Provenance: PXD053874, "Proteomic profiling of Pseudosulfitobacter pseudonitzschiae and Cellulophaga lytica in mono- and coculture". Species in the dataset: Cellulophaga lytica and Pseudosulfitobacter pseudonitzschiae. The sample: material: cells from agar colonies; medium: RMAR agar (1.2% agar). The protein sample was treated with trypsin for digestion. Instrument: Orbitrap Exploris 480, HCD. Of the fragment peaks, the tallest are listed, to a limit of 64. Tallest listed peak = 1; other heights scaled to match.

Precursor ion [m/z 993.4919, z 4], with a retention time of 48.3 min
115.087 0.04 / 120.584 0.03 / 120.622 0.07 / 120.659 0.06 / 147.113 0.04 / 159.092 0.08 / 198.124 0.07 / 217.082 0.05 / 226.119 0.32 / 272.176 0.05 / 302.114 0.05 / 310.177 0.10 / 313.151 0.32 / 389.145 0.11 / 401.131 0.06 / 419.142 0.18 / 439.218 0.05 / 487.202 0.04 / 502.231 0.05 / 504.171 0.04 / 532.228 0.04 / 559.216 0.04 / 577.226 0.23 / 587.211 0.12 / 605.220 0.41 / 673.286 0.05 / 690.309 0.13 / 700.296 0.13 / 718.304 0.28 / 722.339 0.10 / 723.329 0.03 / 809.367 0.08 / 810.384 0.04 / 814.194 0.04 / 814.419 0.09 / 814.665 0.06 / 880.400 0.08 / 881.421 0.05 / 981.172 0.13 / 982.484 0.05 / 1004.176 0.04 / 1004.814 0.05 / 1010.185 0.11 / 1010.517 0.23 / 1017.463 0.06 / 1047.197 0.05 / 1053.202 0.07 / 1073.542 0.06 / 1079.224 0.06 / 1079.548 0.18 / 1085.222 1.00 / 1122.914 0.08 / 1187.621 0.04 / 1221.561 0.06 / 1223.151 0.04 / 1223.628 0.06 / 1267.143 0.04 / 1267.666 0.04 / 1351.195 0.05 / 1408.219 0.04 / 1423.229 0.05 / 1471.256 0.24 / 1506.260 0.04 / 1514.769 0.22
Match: TDSDWIPQSPGSSLYIRPFIFATGLGFHASPADEYK
Certainty: very likely
Close rivals: none
PTMs: none
Calculated mass: 3969.9214 Da
Matched intensity: 76%
Bond coverage: 15 of 35
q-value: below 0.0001
Protein match: Branched-chain-amino-acid aminotransferase (Celly_0337, F0RHR3)
Position in protein: 125-160
Species: Cellulophaga lytica
Observed mass: 3969.938 Da
Stretches of unproven order: T1-D2, S3-D4, P7-Q8, P10-L25, G26-F27, A32-D33
Assignments: 1085.222 y30^3 | 605.220 b5 | 313.151 y5^2 | 226.119 internal PQ | 718.304 b6 | 1471.256 y27^2 | 1010.517 y28^3+i | 577.226 a5 | 1514.769 y28^2 | 419.142 b4 | 690.309 a6 | 700.296 b6-H2O | 981.172 y27^3 | 587.211 b5-H2O | 389.145 internal SDW | 1010.185 y28^3 | 722.339 y6 | 310.177 y2 | 159.092 Imm-W | 880.400 y8 | 809.367 y7 | 1122.914 y31^3 | 198.124 internal PQ-CO | 401.131 b4-H2O | 1017.463 y9 | 1221.561 y11 | 217.082 b2 | 439.218 y3 | 502.231 internal SDWI | 302.114 internal DW | 1506.260 y28-NH3^2 | 504.171 internal DSDW | 147.113 y1